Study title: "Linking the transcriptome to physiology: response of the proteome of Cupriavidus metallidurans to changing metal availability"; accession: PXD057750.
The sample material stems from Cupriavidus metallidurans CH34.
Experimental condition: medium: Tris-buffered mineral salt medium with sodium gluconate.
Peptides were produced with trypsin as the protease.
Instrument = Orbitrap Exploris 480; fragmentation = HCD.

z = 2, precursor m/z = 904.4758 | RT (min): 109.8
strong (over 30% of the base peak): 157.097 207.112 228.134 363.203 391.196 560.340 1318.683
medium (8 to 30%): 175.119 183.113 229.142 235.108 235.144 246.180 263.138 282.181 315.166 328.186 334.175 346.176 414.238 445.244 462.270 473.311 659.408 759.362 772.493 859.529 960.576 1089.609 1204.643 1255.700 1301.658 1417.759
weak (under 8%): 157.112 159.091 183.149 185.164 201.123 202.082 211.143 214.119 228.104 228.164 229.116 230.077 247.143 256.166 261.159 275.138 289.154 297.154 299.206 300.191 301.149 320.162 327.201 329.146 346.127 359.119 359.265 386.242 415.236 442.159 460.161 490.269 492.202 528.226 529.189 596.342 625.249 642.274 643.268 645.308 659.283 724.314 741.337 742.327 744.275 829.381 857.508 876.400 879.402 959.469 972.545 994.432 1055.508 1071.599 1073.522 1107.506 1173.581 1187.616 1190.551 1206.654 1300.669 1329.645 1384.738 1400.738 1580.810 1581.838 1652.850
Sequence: GVAYVNDETSLVSNLVK
Probability: 0.99
Mods: none; Molecular formula: C79H130N20O28; Calculated mass: 1806.9363 Da; Precursor error: +0.4 ppm; Matched intensity: 73%; Measured neutral mass: 1806.937 Da
Identified fragments:
- b2, 157.10
- int SL-H2O, 183.11
- int SL, 201.12
- int SN, 202.08
- int AY-CO, 207.11
- int VN, 214.12
- b3, 228.13
- int ND, 230.08
- int AY, 235.11
- int YV-CO, 235.14
- y2, 246.18
- int YV, 263.14
- int SLV-H2O, 282.18
- int SNL-H2O, 297.15
- int SLV, 300.19
- int VSN, 301.15
- int SNL, 315.17
- int NLV, 327.20
- int VND, 329.15
- int VAY, 334.18
- int DET, 346.13
- int NDE, 359.12
- y3, 359.27
- a4, 363.20
- b4, 391.20
- int LVSN, 414.24
- a5, 462.27
- y4, 473.31
- b5, 490.27
- y5, 560.34
- y6, 659.41
- y7, 772.49
- y8, 859.53
- y9, 960.58
- y10-H2O, 1071.60
- y10, 1089.61
- y11-NH3, 1187.62
- y11, 1204.64
- y12-H2O, 1300.67
- y12-NH3, 1301.66
- y12, 1318.68
- y13-NH3, 1400.74
- y13, 1417.76
- y14, 1580.81